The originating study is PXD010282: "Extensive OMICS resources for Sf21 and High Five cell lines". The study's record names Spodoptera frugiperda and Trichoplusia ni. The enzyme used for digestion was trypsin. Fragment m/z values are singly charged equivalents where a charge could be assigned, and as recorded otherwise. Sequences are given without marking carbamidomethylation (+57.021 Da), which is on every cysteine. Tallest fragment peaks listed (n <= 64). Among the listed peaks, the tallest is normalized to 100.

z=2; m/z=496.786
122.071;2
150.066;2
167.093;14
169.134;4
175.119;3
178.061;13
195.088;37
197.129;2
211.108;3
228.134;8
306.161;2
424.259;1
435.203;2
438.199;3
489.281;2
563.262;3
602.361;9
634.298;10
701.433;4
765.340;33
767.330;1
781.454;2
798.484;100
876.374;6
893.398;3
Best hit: GHPVINVTR
Certainty: very high
Modified residues: none
Elemental formula: C43H73N15O12
Intensity explained: 69%
Bonds covered: 5 of 8
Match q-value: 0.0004
Protein's organism: Trichoplusia ni
Measured neutral mass: 991.557 Da
Order not fixed by the main ion series: G1-H2, N6-T8
What each peak is:
798.48,y_7
195.09,b_2
167.09,a_2
602.36,y_5
228.13,internal IN
701.43,y_6
169.13,internal PV-CO
175.12,y_1
781.45,y_7-NH3
489.28,y_4
197.13,internal PV
424.26,internal PVIN